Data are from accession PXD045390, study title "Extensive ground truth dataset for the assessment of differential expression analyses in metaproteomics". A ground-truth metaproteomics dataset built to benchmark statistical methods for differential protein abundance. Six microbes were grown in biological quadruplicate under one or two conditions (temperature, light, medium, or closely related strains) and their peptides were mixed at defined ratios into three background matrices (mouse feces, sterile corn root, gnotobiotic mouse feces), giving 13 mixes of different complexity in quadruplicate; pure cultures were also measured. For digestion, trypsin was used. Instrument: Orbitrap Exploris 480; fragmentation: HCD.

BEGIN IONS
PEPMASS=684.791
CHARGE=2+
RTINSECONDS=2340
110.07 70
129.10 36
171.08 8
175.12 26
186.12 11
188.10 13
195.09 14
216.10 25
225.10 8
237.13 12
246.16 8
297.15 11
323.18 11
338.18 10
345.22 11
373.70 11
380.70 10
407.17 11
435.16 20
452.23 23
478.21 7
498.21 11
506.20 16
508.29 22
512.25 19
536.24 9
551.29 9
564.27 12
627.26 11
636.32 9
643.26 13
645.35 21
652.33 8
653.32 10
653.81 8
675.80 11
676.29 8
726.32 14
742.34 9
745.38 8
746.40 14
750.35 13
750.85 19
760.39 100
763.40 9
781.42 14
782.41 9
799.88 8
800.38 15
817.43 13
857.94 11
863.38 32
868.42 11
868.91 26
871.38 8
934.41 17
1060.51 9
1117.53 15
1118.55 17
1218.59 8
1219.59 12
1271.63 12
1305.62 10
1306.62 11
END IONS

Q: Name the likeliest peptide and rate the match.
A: [Gln->pyro-Glu]-QADHAHVEYC[Carbamidomethyl]R (0.99)

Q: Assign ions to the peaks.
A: y1 = 175.12, y3 = 498.21, y4 = 627.26, y5 = 726.32, y6 = 863.38, y7 = 934.41, y8^2+ = 536.24, b4 = 435.16, b5 = 506.20, b6 = 643.26, b8 = 871.38, a4 = 407.17, a5 = 478.21, p-H2O^2+ = 675.80, p-NH3^2+ = 676.29, imm(H) = 110.07
Another precursor seems to contribute: NTVHVGHSTGGGEATHYVAR/3 at m/z 684.00, with b2 = 216.10, y2 = 246.16, y3 = 345.22, b4 = 452.23, y4 = 508.29, b5 = 551.29, y5 = 645.35, y6 = 746.40, y7 = 817.43, y11 = 1117.53, y13 = 1305.62